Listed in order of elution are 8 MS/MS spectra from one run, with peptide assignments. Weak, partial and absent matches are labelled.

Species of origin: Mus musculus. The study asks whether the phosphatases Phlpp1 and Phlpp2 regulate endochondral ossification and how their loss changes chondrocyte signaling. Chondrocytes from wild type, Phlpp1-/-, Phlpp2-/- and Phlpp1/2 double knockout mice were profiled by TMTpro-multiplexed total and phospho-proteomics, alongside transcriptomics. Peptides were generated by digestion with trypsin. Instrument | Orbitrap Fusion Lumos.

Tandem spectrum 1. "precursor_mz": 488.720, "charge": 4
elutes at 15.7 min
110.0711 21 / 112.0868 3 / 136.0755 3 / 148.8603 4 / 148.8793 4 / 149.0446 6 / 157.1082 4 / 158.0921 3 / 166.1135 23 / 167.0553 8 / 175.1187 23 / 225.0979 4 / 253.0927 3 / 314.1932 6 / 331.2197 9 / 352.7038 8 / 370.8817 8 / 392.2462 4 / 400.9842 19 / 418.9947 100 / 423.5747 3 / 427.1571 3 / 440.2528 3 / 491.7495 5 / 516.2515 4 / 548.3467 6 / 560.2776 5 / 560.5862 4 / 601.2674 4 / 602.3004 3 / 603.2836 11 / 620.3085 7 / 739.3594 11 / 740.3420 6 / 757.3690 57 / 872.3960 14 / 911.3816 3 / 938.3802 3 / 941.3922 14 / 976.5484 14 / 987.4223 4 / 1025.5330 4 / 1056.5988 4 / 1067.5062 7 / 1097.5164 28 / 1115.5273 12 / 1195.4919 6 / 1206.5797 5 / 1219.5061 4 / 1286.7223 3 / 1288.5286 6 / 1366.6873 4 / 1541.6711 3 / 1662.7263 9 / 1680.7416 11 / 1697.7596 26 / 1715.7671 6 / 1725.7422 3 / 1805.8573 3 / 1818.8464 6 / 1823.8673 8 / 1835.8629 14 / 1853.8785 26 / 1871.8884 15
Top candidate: (+304.21)-SRSS(+79.97)YDDHSSDRR (0.75); or (+304.21)-SRS(+79.97)SYDDHSSDRR (0.25)
Neutral mass: 1950.851 Da
Ion assignments (best match):
110.0711 21 (H immonium) / 112.0868 3 (R-NH3 immonium) / 136.0755 3 (Y immonium) / 148.8603 4 (?) / 148.8793 4 (?) / 149.0446 6 (?) / 157.1082 4 (y1-H2O) / 158.0921 3 (y1-NH3) / 166.1135 23 (y2++) / 167.0553 8 (?) / 175.1187 23 (y1) / 225.0979 4 (internal HS) / 253.0927 3 (internal DH) / 314.1932 6 (y2-NH3) / 331.2197 9 (y2) / 352.7038 8 (b4-H3PO4++) / 370.8817 8 (?) / 392.2462 4 (b1) / 400.9842 19 (?) / 418.9947 100 (?) / 423.5747 3 (?) / 427.1571 3 (internal DHSS) / 440.2528 3 (?) / 491.7495 5 (b6-H3PO4++) / 516.2515 4 (y4-NH3) / 548.3467 6 (b2) / 560.2776 5 (?) / 560.5862 4 (?) / 601.2674 4 (?) / 602.3004 3 (y5-H2O) / 603.2836 11 (y5-NH3) / 620.3085 7 (y5) / 739.3594 11 (y6-H2O) / 740.3420 6 (y6-NH3) / 757.3690 57 (y6) / 872.3960 14 (y7) / 911.3816 3 (?) / 938.3802 3 (?) / 941.3922 14 (?) / 976.5484 14 (?) / 987.4223 4 (y8) / 1025.5330 4 (?) / 1056.5988 4 (?) / 1067.5062 7 (?) / 1097.5164 28 (b7-H3PO4) / 1115.5273 12 (?) / 1195.4919 6 (b7) / 1206.5797 5 (?) / 1219.5061 4 (y10-H3PO4) / 1286.7223 3 (?) / 1288.5286 6 (?) / 1366.6873 4 (?) / 1541.6711 3 (?) / 1662.7263 9 (?) / 1680.7416 11 (?) / 1697.7596 26 (?) / 1715.7671 6 (?) / 1725.7422 3 (?) / 1805.8573 3 (?) / 1818.8464 6 (?) / 1823.8673 8 (?) / 1835.8629 14 (?) / 1853.8785 26 (?) / 1871.8884 15 (?)

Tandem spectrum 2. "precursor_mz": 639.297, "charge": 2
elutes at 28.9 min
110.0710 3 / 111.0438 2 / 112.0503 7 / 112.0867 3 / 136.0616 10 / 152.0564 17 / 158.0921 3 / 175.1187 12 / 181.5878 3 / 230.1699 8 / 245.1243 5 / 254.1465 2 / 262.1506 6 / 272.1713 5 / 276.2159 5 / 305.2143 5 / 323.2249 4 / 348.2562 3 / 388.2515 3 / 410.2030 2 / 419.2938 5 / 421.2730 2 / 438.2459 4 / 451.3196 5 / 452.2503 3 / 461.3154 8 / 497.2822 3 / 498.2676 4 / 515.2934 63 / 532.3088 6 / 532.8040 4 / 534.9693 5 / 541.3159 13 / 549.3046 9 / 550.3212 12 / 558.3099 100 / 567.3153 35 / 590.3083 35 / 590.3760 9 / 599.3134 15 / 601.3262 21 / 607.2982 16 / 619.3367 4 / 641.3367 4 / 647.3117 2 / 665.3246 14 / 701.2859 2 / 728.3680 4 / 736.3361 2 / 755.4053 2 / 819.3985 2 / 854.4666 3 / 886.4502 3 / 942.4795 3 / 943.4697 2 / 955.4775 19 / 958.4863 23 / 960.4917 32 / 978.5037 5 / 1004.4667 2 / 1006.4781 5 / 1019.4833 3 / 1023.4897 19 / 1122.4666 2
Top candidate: (+304.21)-M(+15.99)SGS(+79.97)PGVSR (0.98)
Mods: a TMTpro tag on the N-terminus, oxidation on M1 and phosphorylation on S4
Calculated monoisotopic mass: 1276.5807 Da
From protein: Splicing factor, suppressor of white-apricot homolog (Sfswap, Q3USH5)
Protein positions: 828-836
Protein's organism: Mus musculus
Neutral mass: 1276.579 Da
Ion assignments:
110.0710 3 (?) / 111.0438 2 (?) / 112.0503 7 (?) / 112.0867 3 (R-NH3 immonium) / 136.0616 10 (?) / 152.0564 17 (?) / 158.0921 3 (y1-NH3) / 175.1187 12 (y1) / 181.5878 3 (?) / 230.1699 8 (?) / 245.1243 5 (y2-NH3) / 254.1465 2 (?) / 262.1506 6 (y2) / 272.1713 5 (?) / 276.2159 5 (?) / 305.2143 5 (cleaved tag) / 323.2249 4 (?) / 348.2562 3 (?) / 388.2515 3 (?) / 410.2030 2 (?) / 419.2938 5 (?) / 421.2730 2 (?) / 438.2459 4 (?) / 451.3196 5 (?) / 452.2503 3 (b1) / 461.3154 8 (?) / 497.2822 3 (y5-H2O) / 498.2676 4 (y5-NH3) / 515.2934 63 (y5) / 532.3088 6 (b3-CH4SO) / 532.8040 4 (?) / 534.9693 5 (?) / 541.3159 13 (?) / 549.3046 9 (?) / 550.3212 12 (?) / 558.3099 100 (?) / 567.3153 35 (?) / 590.3083 35 (precursor-H3PO4++) / 590.3760 9 (?) / 599.3134 15 (?) / 601.3262 21 (?) / 607.2982 16 (precursor-CH4SO++) / 619.3367 4 (?) / 641.3367 4 (y7-H3PO4) / 647.3117 2 (?) / 665.3246 14 (b4-H3PO4) / 701.2859 2 (?) / 728.3680 4 (y8-H3PO4) / 736.3361 2 (?) / 755.4053 2 (?) / 819.3985 2 (b6-H3PO4) / 854.4666 3 (?) / 886.4502 3 (?) / 942.4795 3 (?) / 943.4697 2 (?) / 955.4775 19 (?) / 958.4863 23 (?) / 960.4917 32 (?) / 978.5037 5 (?) / 1004.4667 2 (?) / 1006.4781 5 (?) / 1019.4833 3 (?) / 1023.4897 19 (?) / 1122.4666 2 (?)

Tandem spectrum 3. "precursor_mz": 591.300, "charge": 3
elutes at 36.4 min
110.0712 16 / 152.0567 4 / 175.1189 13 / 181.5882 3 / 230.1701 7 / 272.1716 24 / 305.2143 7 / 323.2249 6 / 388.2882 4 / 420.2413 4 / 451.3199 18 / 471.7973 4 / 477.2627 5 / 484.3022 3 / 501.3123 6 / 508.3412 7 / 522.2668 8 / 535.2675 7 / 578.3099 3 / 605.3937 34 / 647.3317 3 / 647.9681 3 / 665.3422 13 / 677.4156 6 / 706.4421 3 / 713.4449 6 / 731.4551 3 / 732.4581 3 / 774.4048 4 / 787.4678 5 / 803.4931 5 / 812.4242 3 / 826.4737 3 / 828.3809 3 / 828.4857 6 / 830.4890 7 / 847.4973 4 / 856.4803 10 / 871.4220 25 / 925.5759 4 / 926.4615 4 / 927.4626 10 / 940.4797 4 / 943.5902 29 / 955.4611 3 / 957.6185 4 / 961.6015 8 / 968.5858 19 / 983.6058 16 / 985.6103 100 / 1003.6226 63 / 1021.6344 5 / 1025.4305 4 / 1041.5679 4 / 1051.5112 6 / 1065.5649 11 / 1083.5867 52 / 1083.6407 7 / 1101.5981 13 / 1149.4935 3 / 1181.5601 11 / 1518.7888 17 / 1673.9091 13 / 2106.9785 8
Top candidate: (+304.21)-GDTSHS(+79.97)PTPGK(+304.21) (0.98)
Mods: a TMTpro tag on the N-terminus, phosphorylation on S6 and a TMTpro tag on K11
Calculated monoisotopic mass: 1770.8799 Da
From protein: CTTNBP2 N-terminal-like protein (Cttnbp2nl, Q99LJ0)
Protein positions: 543-553
Protein's organism: Mus musculus
Neutral mass: 1770.878 Da
Ion assignments:
110.0712 16 (H immonium) / 152.0567 4 (?) / 175.1189 13 (?) / 181.5882 3 (?) / 230.1701 7 (?) / 272.1716 24 (?) / 305.2143 7 (cleaved tag) / 323.2249 6 (?) / 388.2882 4 (?) / 420.2413 4 (?) / 451.3199 18 (y1) / 471.7973 4 (?) / 477.2627 5 (b2) / 484.3022 3 (?) / 501.3123 6 (?) / 508.3412 7 (y2) / 522.2668 8 (?) / 535.2675 7 (b8-H3PO4++) / 578.3099 3 (b3) / 605.3937 34 (y3) / 647.3317 3 (b4-H2O) / 647.9681 3 (?) / 665.3422 13 (b4) / 677.4156 6 (?) / 706.4421 3 (y4) / 713.4449 6 (?) / 731.4551 3 (?) / 732.4581 3 (?) / 774.4048 4 (?) / 787.4678 5 (?) / 803.4931 5 (y5) / 812.4242 3 (?) / 826.4737 3 (?) / 828.3809 3 (?) / 828.4857 6 (?) / 830.4890 7 (?) / 847.4973 4 (?) / 856.4803 10 (?) / 871.4220 25 (b6-H3PO4) / 925.5759 4 (?) / 926.4615 4 (?) / 927.4626 10 (?) / 940.4797 4 (?) / 943.5902 29 (?) / 955.4611 3 (?) / 957.6185 4 (?) / 961.6015 8 (?) / 968.5858 19 (?) / 983.6058 16 (?) / 985.6103 100 (?) / 1003.6226 63 (?) / 1021.6344 5 (?) / 1025.4305 4 (?) / 1041.5679 4 (?) / 1051.5112 6 (?) / 1065.5649 11 (?) / 1083.5867 52 (?) / 1083.6407 7 (?) / 1101.5981 13 (?) / 1149.4935 3 (b8-H2O) / 1181.5601 11 (?) / 1518.7888 17 (?) / 1673.9091 13 (?) / 2106.9785 8 (?)

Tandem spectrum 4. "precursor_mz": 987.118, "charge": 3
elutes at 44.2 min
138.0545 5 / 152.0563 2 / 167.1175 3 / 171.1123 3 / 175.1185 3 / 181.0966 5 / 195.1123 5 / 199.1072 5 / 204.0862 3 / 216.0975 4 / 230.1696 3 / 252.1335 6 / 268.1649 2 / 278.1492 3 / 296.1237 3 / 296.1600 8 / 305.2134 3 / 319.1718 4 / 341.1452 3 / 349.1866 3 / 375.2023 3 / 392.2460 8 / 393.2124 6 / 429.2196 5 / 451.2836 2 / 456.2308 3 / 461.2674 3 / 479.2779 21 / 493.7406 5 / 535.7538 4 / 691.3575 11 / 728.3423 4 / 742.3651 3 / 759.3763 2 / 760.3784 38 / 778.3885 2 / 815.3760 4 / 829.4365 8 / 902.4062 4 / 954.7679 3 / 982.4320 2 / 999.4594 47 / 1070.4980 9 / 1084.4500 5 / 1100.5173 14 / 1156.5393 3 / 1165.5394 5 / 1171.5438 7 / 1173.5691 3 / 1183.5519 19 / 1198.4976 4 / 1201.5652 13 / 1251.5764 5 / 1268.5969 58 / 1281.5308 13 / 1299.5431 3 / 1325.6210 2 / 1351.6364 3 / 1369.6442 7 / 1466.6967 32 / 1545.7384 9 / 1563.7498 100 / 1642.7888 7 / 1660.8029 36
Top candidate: (+304.21)-SSPDS(+79.97)PENTPPPTPTAPSSGSQHSGR (0.99)
Mods: a TMTpro tag on the N-terminus and phosphorylation on S5
Calculated monoisotopic mass: 2958.3317 Da
From protein: SPT3, SAGA and STAGA complex component (Supt3, B0QZW4)
Protein positions: 267-292
Protein's organism: Mus musculus
Neutral mass: 2958.332 Da
Ion assignments:
138.0545 5 (?) / 152.0563 2 (?) / 167.1175 3 (internal PP-CO) / 171.1123 3 (internal TP-CO) / 175.1185 3 (y1) / 181.0966 5 (internal TP-H2O) / 195.1123 5 (internal PP) / 199.1072 5 (internal TP) / 204.0862 3 (?) / 216.0975 4 (internal NT) / 230.1696 3 (?) / 252.1335 6 (?) / 268.1649 2 (?) / 278.1492 3 (internal TPP-H2O) / 296.1237 3 (?) / 296.1600 8 (internal TPP) / 305.2134 3 (cleaved tag) / 319.1718 4 (y3) / 341.1452 3 (internal PEN) / 349.1866 3 (?) / 375.2023 3 (?) / 392.2460 8 (b1) / 393.2124 6 (internal TPPP) / 429.2196 5 (?) / 451.2836 2 (a2) / 456.2308 3 (y4) / 461.2674 3 (b2-H2O) / 479.2779 21 (b2) / 493.7406 5 (?) / 535.7538 4 (y11++) / 691.3575 11 (b4) / 728.3423 4 (y7) / 742.3651 3 (?) / 759.3763 2 (?) / 760.3784 38 (b5-H3PO4) / 778.3885 2 (?) / 815.3760 4 (y8) / 829.4365 8 (?) / 902.4062 4 (y9) / 954.7679 3 (?) / 982.4320 2 (y10-NH3) / 999.4594 47 (y10) / 1070.4980 9 (y11) / 1084.4500 5 (b7) / 1100.5173 14 (b8-H3PO4) / 1156.5393 3 (?) / 1165.5394 5 (?) / 1171.5438 7 (y12) / 1173.5691 3 (?) / 1183.5519 19 (?) / 1198.4976 4 (b8) / 1201.5652 13 (b9-H3PO4) / 1251.5764 5 (y13-NH3) / 1268.5969 58 (y13) / 1281.5308 13 (b9-H2O) / 1299.5431 3 (b9) / 1325.6210 2 (?) / 1351.6364 3 (y14-H2O) / 1369.6442 7 (y14) / 1466.6967 32 (y15) / 1545.7384 9 (y16-H2O) / 1563.7498 100 (y16) / 1642.7888 7 (y17-H2O) / 1660.8029 36 (y17)

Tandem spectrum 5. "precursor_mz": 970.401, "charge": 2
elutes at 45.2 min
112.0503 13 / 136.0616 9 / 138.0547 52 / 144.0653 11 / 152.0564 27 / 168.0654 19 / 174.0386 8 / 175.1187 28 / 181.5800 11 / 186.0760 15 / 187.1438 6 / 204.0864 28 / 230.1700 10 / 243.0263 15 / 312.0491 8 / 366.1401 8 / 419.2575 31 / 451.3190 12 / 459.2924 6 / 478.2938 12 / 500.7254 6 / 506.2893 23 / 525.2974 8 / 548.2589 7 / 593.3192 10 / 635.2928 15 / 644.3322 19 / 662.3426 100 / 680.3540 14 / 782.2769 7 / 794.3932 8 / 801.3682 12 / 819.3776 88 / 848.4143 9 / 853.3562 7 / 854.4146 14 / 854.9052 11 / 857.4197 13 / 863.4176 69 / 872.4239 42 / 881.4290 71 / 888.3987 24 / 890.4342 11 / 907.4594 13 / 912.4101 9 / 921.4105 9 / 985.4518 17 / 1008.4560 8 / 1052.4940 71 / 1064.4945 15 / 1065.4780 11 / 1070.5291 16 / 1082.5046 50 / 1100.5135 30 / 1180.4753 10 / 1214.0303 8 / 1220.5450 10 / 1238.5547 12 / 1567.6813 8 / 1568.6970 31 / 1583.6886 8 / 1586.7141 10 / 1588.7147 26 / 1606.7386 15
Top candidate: (+304.21)-NSSS(+79.97)PPS(+79.97)PSSMNQR (0.95)
Mods: a TMTpro tag on the N-terminus, phosphorylation on S4 and phosphorylation on S7
Calculated monoisotopic mass: 1938.7869 Da
From protein: Interferon regulatory factor 2-binding protein 2 (Irf2bp2, E9Q1P8)
Protein positions: 437-450
Protein's organism: Mus musculus
Neutral mass: 1938.787 Da
Ion assignments:
112.0503 13 (?) / 136.0616 9 (?) / 138.0547 52 (?) / 144.0653 11 (?) / 152.0564 27 (?) / 168.0654 19 (?) / 174.0386 8 (?) / 175.1187 28 (y1) / 181.5800 11 (?) / 186.0760 15 (?) / 187.1438 6 (?) / 204.0864 28 (?) / 230.1700 10 (?) / 243.0263 15 (?) / 312.0491 8 (?) / 366.1401 8 (?) / 419.2575 31 (b1) / 451.3190 12 (?) / 459.2924 6 (?) / 478.2938 12 (a2) / 500.7254 6 (?) / 506.2893 23 (b2) / 525.2974 8 (?) / 548.2589 7 (y4) / 593.3192 10 (b3) / 635.2928 15 (y5) / 644.3322 19 (?) / 662.3426 100 (b4-H3PO4) / 680.3540 14 (?) / 782.2769 7 (?) / 794.3932 8 (?) / 801.3682 12 (y7-H2O) / 819.3776 88 (y7) / 848.4143 9 (?) / 853.3562 7 (?) / 854.4146 14 (?) / 854.9052 11 (?) / 857.4197 13 (?) / 863.4176 69 (?) / 872.4239 42 (?) / 881.4290 71 (?) / 888.3987 24 (y8-H3PO4) / 890.4342 11 (?) / 907.4594 13 (?) / 912.4101 9 (?) / 921.4105 9 (precursor-H3PO4++) / 985.4518 17 (y9-H3PO4) / 1008.4560 8 (?) / 1052.4940 71 (?) / 1064.4945 15 (?) / 1065.4780 11 (?) / 1070.5291 16 (?) / 1082.5046 50 (y10-H3PO4) / 1100.5135 30 (?) / 1180.4753 10 (y10) / 1214.0303 8 (?) / 1220.5450 10 (?) / 1238.5547 12 (?) / 1567.6813 8 (?) / 1568.6970 31 (?) / 1583.6886 8 (?) / 1586.7141 10 (?) / 1588.7147 26 (?) / 1606.7386 15 (?)

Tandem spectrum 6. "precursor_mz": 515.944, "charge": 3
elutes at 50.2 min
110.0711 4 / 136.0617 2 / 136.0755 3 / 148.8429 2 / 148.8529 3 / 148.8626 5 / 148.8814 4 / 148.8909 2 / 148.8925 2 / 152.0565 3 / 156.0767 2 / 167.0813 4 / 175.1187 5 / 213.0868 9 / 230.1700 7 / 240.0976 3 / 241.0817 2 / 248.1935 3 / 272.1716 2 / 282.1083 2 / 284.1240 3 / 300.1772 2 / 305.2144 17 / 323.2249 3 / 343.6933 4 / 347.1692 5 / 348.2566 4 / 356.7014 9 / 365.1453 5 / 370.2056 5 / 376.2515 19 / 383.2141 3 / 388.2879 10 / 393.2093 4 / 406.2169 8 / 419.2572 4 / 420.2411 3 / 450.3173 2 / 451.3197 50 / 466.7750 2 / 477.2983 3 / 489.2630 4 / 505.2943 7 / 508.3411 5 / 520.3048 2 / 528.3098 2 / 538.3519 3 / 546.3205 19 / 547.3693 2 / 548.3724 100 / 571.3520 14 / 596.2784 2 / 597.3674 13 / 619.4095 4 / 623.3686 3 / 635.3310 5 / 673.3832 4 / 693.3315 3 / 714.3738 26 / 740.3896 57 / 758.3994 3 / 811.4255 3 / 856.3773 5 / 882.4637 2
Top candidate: (+304.21)-ATS(+79.97)PDAAPK(+304.21) (0.99)
Mods: a TMTpro tag on the N-terminus, phosphorylation on S3 and a TMTpro tag on K9
Calculated monoisotopic mass: 1544.8097 Da
From protein: E3 ubiquitin/ISG15 ligase TRIM25 (Trim25, Q61510)
Protein positions: 422-430
Protein's organism: Mus musculus
Neutral mass: 1544.810 Da
Ion assignments:
110.0711 4 (?) / 136.0617 2 (?) / 136.0755 3 (?) / 148.8429 2 (?) / 148.8529 3 (?) / 148.8626 5 (?) / 148.8814 4 (?) / 148.8909 2 (?) / 148.8925 2 (?) / 152.0565 3 (?) / 156.0767 2 (?) / 167.0813 4 (?) / 175.1187 5 (?) / 213.0868 9 (?) / 230.1700 7 (?) / 240.0976 3 (?) / 241.0817 2 (?) / 248.1935 3 (?) / 272.1716 2 (?) / 282.1083 2 (?) / 284.1240 3 (internal PDA) / 300.1772 2 (?) / 305.2144 17 (cleaved tag) / 323.2249 3 (?) / 343.6933 4 (?) / 347.1692 5 (?) / 348.2566 4 (a1) / 356.7014 9 (?) / 365.1453 5 (?) / 370.2056 5 (?) / 376.2515 19 (b1) / 383.2141 3 (?) / 388.2879 10 (?) / 393.2093 4 (?) / 406.2169 8 (?) / 419.2572 4 (?) / 420.2411 3 (?) / 450.3173 2 (?) / 451.3197 50 (y1) / 466.7750 2 (?) / 477.2983 3 (b2) / 489.2630 4 (?) / 505.2943 7 (?) / 508.3411 5 (?) / 520.3048 2 (?) / 528.3098 2 (?) / 538.3519 3 (?) / 546.3205 19 (b3-H3PO4) / 547.3693 2 (?) / 548.3724 100 (y2) / 571.3520 14 (?) / 596.2784 2 (?) / 597.3674 13 (?) / 619.4095 4 (y3) / 623.3686 3 (?) / 635.3310 5 (?) / 673.3832 4 (?) / 693.3315 3 (?) / 714.3738 26 (?) / 740.3896 57 (?) / 758.3994 3 (b5-H3PO4) / 811.4255 3 (?) / 856.3773 5 (b5) / 882.4637 2 (?)

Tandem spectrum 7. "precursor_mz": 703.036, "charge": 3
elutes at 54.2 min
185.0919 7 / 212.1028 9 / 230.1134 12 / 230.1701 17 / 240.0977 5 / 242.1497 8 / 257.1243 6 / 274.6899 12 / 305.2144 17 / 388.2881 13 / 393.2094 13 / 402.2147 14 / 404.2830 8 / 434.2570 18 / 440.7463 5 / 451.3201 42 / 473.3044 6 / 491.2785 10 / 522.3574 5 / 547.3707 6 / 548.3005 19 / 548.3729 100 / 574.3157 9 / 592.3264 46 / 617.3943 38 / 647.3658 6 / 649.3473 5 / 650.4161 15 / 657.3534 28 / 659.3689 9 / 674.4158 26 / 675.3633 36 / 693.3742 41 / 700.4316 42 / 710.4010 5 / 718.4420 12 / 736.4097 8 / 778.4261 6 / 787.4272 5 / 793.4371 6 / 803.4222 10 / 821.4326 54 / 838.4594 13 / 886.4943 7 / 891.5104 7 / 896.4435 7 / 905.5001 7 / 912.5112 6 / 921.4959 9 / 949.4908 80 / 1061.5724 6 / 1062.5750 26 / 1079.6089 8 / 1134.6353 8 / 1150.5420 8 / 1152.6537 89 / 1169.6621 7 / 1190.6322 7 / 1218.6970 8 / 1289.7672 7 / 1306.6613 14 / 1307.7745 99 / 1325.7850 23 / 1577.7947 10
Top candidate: (+304.21)-EGTTQQLQTTS(+79.97)PK(+304.21) (0.98)
Mods: a TMTpro tag on the N-terminus, phosphorylation on S11 and a TMTpro tag on K13
Calculated monoisotopic mass: 2106.0855 Da
From protein: RNA-binding protein 26 (Rbm26, Q6NZN0)
Protein positions: 611-623
Protein's organism: Mus musculus
Neutral mass: 2106.086 Da
Ion assignments:
185.0919 7 (?) / 212.1028 9 (internal TQ-H2O) / 230.1134 12 (internal TQ) / 230.1701 17 (?) / 240.0977 5 (?) / 242.1497 8 (internal QL) / 257.1243 6 (internal QQ) / 274.6899 12 (y2++) / 305.2144 17 (cleaved tag) / 388.2881 13 (?) / 393.2094 13 (?) / 402.2147 14 (?) / 404.2830 8 (?) / 434.2570 18 (b1) / 440.7463 5 (?) / 451.3201 42 (y1) / 473.3044 6 (?) / 491.2785 10 (b2) / 522.3574 5 (?) / 547.3707 6 (?) / 548.3005 19 (?) / 548.3729 100 (y2) / 574.3157 9 (b3-H2O) / 592.3264 46 (b3) / 617.3943 38 (y3-H3PO4) / 647.3658 6 (?) / 649.3473 5 (?) / 650.4161 15 (?) / 657.3534 28 (?) / 659.3689 9 (?) / 674.4158 26 (?) / 675.3633 36 (b4-H2O) / 693.3742 41 (b4) / 700.4316 42 (?) / 710.4010 5 (?) / 718.4420 12 (y4-H3PO4) / 736.4097 8 (?) / 778.4261 6 (?) / 787.4272 5 (?) / 793.4371 6 (a5) / 803.4222 10 (b5-H2O) / 821.4326 54 (b5) / 838.4594 13 (?) / 886.4943 7 (?) / 891.5104 7 (?) / 896.4435 7 (?) / 905.5001 7 (?) / 912.5112 6 (?) / 921.4959 9 (a6) / 949.4908 80 (b6) / 1061.5724 6 (?) / 1062.5750 26 (b7) / 1079.6089 8 (?) / 1134.6353 8 (?) / 1150.5420 8 (?) / 1152.6537 89 (?) / 1169.6621 7 (?) / 1190.6322 7 (b8) / 1218.6970 8 (?) / 1289.7672 7 (?) / 1306.6613 14 (?) / 1307.7745 99 (?) / 1325.7850 23 (?) / 1577.7947 10 (?)

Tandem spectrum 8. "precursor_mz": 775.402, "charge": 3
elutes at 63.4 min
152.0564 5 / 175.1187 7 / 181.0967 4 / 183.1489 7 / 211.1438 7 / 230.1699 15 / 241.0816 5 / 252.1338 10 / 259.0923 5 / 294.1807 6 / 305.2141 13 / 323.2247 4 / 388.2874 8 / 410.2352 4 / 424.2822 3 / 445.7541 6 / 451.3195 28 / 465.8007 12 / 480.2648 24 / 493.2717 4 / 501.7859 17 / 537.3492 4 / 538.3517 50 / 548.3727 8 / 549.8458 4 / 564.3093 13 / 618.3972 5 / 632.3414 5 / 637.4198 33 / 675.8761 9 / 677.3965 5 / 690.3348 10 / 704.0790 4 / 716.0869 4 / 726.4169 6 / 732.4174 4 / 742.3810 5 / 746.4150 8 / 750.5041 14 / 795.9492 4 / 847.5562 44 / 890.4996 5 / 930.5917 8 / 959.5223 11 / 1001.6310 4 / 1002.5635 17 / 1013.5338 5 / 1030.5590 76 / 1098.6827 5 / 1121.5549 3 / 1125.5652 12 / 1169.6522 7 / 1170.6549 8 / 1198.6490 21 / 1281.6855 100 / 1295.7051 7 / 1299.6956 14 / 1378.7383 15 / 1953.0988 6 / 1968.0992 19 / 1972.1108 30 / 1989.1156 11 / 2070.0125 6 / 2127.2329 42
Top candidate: (+304.21)-REQTAS(+79.97)APAT(+79.97)PLVSK(+304.21) (0.99)
Mods: a TMTpro tag on the N-terminus, phosphorylation on S6, phosphorylation on T10 and a TMTpro tag on K15
Calculated monoisotopic mass: 2323.1835 Da
From protein: Cordon-bleu protein-like 1 (Cobll1, Q3UMF0)
Protein positions: 295-309
Protein's organism: Mus musculus
Neutral mass: 2323.184 Da
Ion assignments:
152.0564 5 (?) / 175.1187 7 (?) / 181.0967 4 (?) / 183.1489 7 (internal PL-CO) / 211.1438 7 (internal PL) / 230.1699 15 (?) / 241.0816 5 (?) / 252.1338 10 (?) / 259.0923 5 (?) / 294.1807 6 (?) / 305.2141 13 (cleaved tag) / 323.2247 4 (?) / 388.2874 8 (?) / 410.2352 4 (b4++) / 424.2822 3 (y5++) / 445.7541 6 (b5++) / 451.3195 28 (y1) / 465.8007 12 (y6-H3PO4++) / 480.2648 24 (b6-H3PO4++) / 493.2717 4 (?) / 501.7859 17 (?) / 537.3492 4 (?) / 538.3517 50 (y2) / 548.3727 8 (?) / 549.8458 4 (y8-H3PO4++) / 564.3093 13 (b8-H3PO4++) / 618.3972 5 (?) / 632.3414 5 (?) / 637.4198 33 (y3) / 675.8761 9 (?) / 677.3965 5 (?) / 690.3348 10 (b10-H3PO4++) / 704.0790 4 (?) / 716.0869 4 (?) / 726.4169 6 (?) / 732.4174 4 (?) / 742.3810 5 (?) / 746.4150 8 (?) / 750.5041 14 (y4) / 795.9492 4 (?) / 847.5562 44 (y5) / 890.4996 5 (b5) / 930.5917 8 (y6-H3PO4) / 959.5223 11 (b6-H3PO4) / 1001.6310 4 (y7-H3PO4) / 1002.5635 17 (?) / 1013.5338 5 (?) / 1030.5590 76 (b7-H3PO4) / 1098.6827 5 (y8-H3PO4) / 1121.5549 3 (?) / 1125.5652 12 (?) / 1169.6522 7 (?) / 1170.6549 8 (?) / 1198.6490 21 (b9-H3PO4) / 1281.6855 100 (?) / 1295.7051 7 (?) / 1299.6956 14 (?) / 1378.7383 15 (?) / 1953.0988 6 (?) / 1968.0992 19 (?) / 1972.1108 30 (?) / 1989.1156 11 (?) / 2070.0125 6 (?) / 2127.2329 42 (?)